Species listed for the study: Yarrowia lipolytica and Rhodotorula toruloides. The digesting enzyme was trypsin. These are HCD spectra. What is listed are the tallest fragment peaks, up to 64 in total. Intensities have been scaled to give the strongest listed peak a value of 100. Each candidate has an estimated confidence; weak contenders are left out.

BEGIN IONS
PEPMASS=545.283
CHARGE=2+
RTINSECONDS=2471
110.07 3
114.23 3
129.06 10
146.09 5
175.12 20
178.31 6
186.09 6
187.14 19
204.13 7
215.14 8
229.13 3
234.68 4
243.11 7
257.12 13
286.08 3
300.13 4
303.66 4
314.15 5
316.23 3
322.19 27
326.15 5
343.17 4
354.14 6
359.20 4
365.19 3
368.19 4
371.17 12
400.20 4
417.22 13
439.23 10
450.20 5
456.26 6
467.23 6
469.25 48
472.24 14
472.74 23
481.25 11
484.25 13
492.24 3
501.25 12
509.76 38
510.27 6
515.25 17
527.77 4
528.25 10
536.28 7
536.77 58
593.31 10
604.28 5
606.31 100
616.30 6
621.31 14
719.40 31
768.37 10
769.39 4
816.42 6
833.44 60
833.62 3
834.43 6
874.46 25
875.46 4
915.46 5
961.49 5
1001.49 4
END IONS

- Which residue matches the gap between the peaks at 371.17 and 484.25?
  A residue mass of 113.08, that of leucine or isoleucine (L/I), matches the observed gap of 113.08.

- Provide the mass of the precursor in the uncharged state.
  1088.551 Da, where the mass equals 2 times (m/z − 1.00728).

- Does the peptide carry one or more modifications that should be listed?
  None.

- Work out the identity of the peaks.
  175.12,y1
322.19,y2
469.25,y3
606.31,y4
303.66,y4 2+
719.40,y5
833.44,y6
417.22,y6 2+
961.49,y7
481.25,y7 2+
509.76,y8 2+
129.06,b2
257.12,b3
371.17,b4
484.25,b5
621.31,b6
768.37,b7
816.42,y6-NH3
472.74,y7-NH3 2+
1001.49,y8-NH3
501.25,y8-NH3 2+
354.14,b4-NH3
467.23,b5-NH3
604.28,b6-NH3
229.13,a3
343.17,a4
456.26,a5
593.31,a6
536.28,parent-H2O 2+
536.77,parent-NH3 2+
186.09,GQ internal
243.11,QN internal
300.13,GQN internal
365.19,NLH internal
110.07,imm. H

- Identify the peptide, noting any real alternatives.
    AGQNLHFFR	0.99